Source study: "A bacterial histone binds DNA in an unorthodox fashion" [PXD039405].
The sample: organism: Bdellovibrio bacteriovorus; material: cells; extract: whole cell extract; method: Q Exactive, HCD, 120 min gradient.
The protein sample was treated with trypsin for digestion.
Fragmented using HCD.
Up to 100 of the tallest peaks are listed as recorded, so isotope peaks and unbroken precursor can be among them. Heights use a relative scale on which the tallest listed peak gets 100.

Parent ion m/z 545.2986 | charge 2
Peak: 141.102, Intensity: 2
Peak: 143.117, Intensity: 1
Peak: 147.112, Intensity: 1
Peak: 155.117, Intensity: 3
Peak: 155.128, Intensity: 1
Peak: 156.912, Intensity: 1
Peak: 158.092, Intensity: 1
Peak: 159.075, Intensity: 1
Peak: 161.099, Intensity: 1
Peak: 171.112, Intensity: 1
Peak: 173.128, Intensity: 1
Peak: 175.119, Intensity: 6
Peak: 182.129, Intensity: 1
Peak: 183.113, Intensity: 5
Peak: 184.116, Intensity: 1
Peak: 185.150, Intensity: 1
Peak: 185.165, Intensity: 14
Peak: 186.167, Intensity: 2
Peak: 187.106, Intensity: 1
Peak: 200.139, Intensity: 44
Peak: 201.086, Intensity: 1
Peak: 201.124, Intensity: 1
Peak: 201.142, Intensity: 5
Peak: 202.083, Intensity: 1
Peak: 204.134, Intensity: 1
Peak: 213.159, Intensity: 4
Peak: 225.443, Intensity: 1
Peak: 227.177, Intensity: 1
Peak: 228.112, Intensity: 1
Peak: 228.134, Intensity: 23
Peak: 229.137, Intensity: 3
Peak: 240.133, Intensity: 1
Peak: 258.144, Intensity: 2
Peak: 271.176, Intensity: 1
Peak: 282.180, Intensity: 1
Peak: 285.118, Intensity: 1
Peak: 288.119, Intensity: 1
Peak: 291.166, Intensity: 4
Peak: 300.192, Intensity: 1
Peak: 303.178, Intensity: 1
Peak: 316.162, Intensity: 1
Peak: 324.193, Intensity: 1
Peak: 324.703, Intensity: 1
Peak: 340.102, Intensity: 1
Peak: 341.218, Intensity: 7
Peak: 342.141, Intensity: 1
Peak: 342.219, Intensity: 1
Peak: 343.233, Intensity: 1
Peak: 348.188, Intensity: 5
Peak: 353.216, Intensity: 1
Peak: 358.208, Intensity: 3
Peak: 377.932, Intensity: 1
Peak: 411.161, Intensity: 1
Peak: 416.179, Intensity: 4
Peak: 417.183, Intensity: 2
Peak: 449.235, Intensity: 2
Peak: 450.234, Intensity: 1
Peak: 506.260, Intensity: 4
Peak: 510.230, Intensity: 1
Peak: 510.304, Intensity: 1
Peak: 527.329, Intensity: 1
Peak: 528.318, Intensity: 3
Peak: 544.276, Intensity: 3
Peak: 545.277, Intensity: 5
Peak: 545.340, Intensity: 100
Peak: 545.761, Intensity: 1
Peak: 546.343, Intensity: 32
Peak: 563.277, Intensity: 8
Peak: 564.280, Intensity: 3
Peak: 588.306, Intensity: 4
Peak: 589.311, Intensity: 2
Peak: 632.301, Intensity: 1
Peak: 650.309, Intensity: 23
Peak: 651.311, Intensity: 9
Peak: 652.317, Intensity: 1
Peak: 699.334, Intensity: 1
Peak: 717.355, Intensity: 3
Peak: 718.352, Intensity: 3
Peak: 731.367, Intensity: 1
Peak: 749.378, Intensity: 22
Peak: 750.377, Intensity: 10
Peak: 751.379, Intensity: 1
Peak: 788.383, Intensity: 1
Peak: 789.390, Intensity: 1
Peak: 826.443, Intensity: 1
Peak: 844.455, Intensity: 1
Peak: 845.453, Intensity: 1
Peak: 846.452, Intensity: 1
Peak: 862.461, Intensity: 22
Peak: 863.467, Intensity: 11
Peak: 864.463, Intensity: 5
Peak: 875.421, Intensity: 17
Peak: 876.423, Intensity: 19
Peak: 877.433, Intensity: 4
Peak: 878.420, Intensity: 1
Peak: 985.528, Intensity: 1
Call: NIIVSGGTGSGK
Estimated probability: 0.99
Modifications: none
Elemental formula: C45H80N14O17
Precursor mass error: +0.1 ppm
Explained intensity: 44%
Backbone bonds with an ion: 10 of 11
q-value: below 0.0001
Neutral mass: 1088.583 Da
Residues whose order the peaks leave open: N1-I2
Annotation: 147.112 (y1); 204.134 (y2); 291.166 (y3); 348.188 (y4); 449.235 (y5); 506.260 (y6); 563.277 (y7); 650.309 (y8); 749.378 (y9); 862.461 (y10); 228.134 (b2); 341.218 (b3); 187.106 (y2-17); 632.301 (y8-18); 731.367 (y9-18); 844.455 (y10-18); 324.193 (b3-17); 200.139 (a2); 159.075 (internal GT); 202.083 (internal SGG); 227.177 (internal II); 201.142 (a2 M+1); 229.137 (b2 M+1); 342.219 (b3 M+1); 564.280 (y7 M+1); 651.311 (y8 M+1); 652.317 (y8 M+2); 750.377 (y9 M+1); 751.379 (y9 M+2); 845.453 (y10-18 M+1); 846.452 (y10-18 M+2); 863.467 (y10 M+1); 864.463 (y10 M+2)
Apparently also in the isolation window: VISAEGEVQR [z=2] - 175.119 (y1); 213.159 (b2); 300.192 (b3); 303.178 (y2); 588.306 (y5); 717.355 (y6); 875.421 (y8)